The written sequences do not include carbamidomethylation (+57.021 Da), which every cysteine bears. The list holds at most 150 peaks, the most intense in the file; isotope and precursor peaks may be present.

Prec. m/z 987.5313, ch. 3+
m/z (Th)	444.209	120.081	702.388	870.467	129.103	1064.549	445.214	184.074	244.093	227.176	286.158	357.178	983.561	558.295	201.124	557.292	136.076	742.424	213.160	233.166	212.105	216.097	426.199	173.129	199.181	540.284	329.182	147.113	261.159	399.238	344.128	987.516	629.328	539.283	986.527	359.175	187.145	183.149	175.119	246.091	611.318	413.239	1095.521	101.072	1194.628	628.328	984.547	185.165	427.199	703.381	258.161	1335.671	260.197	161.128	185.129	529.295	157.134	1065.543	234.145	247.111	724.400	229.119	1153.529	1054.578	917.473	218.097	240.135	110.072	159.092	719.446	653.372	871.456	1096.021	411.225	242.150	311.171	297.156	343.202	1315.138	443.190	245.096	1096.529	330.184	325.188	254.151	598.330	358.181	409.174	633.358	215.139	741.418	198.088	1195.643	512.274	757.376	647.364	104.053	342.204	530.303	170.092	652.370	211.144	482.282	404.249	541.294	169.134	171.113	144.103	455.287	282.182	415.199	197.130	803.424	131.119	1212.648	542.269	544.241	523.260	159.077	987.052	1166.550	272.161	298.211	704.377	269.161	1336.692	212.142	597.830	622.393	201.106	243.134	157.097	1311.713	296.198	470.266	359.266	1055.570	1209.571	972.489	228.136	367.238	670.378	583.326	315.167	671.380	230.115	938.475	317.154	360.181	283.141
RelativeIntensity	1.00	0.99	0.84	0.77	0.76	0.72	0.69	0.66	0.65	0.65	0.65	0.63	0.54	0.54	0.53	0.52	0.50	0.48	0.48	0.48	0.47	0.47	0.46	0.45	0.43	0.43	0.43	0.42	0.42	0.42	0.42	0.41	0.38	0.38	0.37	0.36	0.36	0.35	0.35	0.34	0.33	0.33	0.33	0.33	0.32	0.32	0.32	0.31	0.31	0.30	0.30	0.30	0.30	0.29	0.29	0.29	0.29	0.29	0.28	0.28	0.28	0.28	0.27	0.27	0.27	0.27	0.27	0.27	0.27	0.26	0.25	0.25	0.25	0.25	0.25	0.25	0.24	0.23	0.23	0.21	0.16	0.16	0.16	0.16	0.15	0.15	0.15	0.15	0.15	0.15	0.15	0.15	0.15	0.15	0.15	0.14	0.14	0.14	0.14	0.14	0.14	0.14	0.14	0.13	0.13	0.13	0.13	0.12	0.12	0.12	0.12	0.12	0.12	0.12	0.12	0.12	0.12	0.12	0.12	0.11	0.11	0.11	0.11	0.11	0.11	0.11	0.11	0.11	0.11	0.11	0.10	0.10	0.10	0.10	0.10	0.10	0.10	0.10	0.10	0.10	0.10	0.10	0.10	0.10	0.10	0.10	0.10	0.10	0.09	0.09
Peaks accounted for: none
Proposed peptides: no reliable match
Observed mass: 2959.572 Da

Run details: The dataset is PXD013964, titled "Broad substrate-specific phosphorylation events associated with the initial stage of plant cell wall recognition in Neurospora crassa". The sample comes from Neurospora crassa. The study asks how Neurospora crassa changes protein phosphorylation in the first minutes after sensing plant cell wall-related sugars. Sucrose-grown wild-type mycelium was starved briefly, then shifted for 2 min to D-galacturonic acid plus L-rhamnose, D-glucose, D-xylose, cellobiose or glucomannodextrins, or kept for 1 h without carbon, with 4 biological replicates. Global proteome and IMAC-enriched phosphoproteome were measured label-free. Sample conditions: strain: FGSC 2489; genotype: wild type; medium: Vogel's salts, pre-grown on 2% sucrose; treatment: D-galacturonic acid + L-rhamnose; dose: 1 mM each; time: 2 minute. Peptides were produced with trypsin as the protease. Data acquired on Q Exactive.